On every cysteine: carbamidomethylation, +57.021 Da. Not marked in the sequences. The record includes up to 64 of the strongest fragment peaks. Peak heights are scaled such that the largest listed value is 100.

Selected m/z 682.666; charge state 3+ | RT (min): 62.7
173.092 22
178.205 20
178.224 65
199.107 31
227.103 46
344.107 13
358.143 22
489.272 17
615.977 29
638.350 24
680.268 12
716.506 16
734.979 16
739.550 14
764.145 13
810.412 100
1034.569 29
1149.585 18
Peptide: EAPEPMELDGPK[GG]GTGYIK
Probability correct: 90%
Modifications: a diglycine remnant of ubiquitin on K12
Elemental formula: C89H140N22O31S
Calculated mass: 2044.9776 Da
Observed mass: 2044.976 Da
Labelled peaks:
ion	m/z
y6	638.350
y8^2	489.272
y9	1034.569
y10	1149.585
y14^2	810.412
y16^3	615.977
a2	173.092
int(PE-CO)	199.107
int(PE)	227.103
int(EPM)	358.143

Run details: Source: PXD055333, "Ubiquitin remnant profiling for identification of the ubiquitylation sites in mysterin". The sample was obtained from Homo sapiens. Sample details: strain: HEK293T; material: cells; genotype: mysterin RING finger and ATPase mutant (H4014N/K2426A/K2775A) overexpression; extract: K-ε-GG ubiquitin remnant peptide enrichment. Digestion enzyme: trypsin. These are HCD spectra acquired on Orbitrap Fusion Lumos.